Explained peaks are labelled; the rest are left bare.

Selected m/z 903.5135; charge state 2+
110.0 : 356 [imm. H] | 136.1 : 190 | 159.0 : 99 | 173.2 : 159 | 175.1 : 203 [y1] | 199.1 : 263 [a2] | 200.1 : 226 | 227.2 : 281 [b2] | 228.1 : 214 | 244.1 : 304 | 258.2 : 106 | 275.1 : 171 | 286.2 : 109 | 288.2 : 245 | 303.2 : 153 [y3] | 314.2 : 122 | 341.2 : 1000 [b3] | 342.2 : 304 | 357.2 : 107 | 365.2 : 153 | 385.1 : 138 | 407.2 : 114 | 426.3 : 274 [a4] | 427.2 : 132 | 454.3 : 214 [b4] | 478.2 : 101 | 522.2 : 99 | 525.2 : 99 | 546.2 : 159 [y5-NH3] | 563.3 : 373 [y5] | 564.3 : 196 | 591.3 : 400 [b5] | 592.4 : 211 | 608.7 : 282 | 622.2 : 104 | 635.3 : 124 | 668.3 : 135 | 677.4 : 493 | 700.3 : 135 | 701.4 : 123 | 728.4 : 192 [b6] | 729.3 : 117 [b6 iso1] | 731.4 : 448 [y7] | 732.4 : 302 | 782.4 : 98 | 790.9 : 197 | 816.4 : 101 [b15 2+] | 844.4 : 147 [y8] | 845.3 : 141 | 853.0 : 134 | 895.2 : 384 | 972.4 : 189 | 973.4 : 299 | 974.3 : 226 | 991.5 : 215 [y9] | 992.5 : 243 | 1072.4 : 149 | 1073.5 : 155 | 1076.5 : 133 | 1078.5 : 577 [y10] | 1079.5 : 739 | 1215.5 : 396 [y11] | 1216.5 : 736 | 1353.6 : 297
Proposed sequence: IINIHHSFLPAFIGAR 99%
Modified residues: none | Molecular formula: C86H132N24O19 | Mass error: +1.3 ppm | Explained intensity: 38% | Cleavages seen: 11 of 15 | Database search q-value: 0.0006 | Precursor neutral mass: 1805.012 Da | Order not shown by the fragments: P10-A11, F12-I13, G14-A15

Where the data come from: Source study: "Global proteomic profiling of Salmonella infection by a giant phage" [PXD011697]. organism=Salmonella phage SPN3US. Sample details: material: cells; medium: M9CA medium with glucose. Digestion enzyme: trypsin. These spectra were measured on Orbitrap Fusion Lumos. Expect fragment mass errors of up to 0.5 m/z.